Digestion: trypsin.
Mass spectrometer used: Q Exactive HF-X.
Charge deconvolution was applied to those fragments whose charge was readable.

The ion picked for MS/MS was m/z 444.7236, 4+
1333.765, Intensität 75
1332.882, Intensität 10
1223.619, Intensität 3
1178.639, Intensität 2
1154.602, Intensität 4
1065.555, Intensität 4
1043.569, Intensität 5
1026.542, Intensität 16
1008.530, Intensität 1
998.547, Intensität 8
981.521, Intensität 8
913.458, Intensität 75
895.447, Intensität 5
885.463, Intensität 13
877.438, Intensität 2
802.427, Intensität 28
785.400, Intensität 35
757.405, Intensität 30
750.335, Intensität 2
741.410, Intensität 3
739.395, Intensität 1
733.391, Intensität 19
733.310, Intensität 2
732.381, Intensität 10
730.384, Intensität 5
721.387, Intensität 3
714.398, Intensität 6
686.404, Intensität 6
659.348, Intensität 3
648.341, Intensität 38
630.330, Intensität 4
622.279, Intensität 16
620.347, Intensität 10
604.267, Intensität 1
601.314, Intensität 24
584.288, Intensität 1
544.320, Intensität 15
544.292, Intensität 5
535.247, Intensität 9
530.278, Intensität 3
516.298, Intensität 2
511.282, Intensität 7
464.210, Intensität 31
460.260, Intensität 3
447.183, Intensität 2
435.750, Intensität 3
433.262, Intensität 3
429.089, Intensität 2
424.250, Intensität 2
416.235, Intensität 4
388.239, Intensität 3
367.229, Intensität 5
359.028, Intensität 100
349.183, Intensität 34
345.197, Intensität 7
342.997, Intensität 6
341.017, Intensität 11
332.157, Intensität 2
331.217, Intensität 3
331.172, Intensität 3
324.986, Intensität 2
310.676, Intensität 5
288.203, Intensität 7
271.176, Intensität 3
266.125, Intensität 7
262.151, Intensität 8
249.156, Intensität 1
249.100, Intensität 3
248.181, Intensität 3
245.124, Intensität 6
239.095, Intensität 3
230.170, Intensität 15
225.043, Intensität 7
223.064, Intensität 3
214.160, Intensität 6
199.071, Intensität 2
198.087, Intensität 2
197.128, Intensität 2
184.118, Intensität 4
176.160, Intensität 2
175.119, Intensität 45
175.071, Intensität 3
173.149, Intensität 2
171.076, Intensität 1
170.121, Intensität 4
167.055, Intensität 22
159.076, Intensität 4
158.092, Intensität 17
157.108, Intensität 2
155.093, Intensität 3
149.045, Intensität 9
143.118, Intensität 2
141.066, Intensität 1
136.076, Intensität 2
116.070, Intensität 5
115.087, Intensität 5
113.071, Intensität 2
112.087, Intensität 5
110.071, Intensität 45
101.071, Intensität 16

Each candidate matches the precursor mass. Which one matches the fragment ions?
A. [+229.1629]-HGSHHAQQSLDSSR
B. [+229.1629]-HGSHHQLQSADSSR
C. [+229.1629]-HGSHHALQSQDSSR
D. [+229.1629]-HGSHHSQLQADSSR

Option: B; peptide: [+229.1629]-HGSHHQLQSADSSR.

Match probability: 0.99
Peaks accounted for: imm Q = 101.071 | imm H = 110.071 | imm R-NH3 = 112.087 | int(SA-H2O) = 141.066 | y1-H2O = 157.108 | y1-NH3 = 158.092 | int(SA) = 159.076 | int(SS) = 175.071 | y1 = 175.119 | b1++ = 184.118 | cleaved tag = 230.170 | y2-NH3 = 245.124 | y2 = 262.151 | int(HQ) = 266.125 | y3-H2O = 331.172 | y3-NH3 = 332.157 | y3 = 349.183 | b1 = 367.229 | b2 = 424.250 | y4-NH3 = 447.183 | y4 = 464.210 | b3 = 511.282 | y5 = 535.247 | y6-H2O = 604.267 | a4 = 620.347 | y6 = 622.279 | b4-H2O = 630.330 | b4 = 648.341 | y7-NH3 = 733.310 | y7 = 750.335 | a5 = 757.405 | b5 = 785.400 | a6 = 885.463 | b6-H2O = 895.447 | b6 = 913.458 | a7 = 998.547 | b7-H2O = 1008.530 | b7 = 1026.542 | b8 = 1154.602 | b9-H2O = 1223.619